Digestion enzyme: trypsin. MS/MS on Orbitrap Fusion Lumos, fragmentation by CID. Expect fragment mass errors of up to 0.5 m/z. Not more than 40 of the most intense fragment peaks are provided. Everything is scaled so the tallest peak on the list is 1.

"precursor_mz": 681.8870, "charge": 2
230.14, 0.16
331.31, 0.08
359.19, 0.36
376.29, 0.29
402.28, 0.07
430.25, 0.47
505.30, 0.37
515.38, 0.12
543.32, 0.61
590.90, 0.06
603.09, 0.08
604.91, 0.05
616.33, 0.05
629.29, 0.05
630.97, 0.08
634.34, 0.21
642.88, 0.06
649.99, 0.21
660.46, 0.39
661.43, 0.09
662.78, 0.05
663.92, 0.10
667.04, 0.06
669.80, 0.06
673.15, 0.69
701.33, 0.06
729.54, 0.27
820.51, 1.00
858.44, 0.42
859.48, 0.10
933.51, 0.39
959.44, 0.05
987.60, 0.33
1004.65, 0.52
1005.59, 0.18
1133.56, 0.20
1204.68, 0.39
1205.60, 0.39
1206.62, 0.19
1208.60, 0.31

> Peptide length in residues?
Number of residues: 7.

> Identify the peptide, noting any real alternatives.
1. [TMT6plex]-EAIWEEK[TMT6plex] (confidence 99%)

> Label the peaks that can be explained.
{"820.51": "y4", "673.15": "precursor-H2O++", "543.32": "b3", "1004.65": "y6", "430.25": "b2", "858.44": "b5", "933.51": "y5", "505.30": "y2", "359.19": "b1", "987.60": "b6", "376.29": "y1", "729.54": "b4", "634.34": "y3", "1005.59": "y6 M+1", "515.38": "a3", "859.48": "b5 M+1", "331.31": "a1", "402.28": "a2", "701.33": "a4", "616.33": "y3-H2O", "959.44": "a6"}

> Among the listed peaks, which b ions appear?
b1, b2, b3, b4, b5 and b6.

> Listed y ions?
y1, y2, y3, y4, y5 and y6.

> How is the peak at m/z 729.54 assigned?
At m/z 729.54: b4, corresponding to the first 4 residues (EAIW), charge 1+.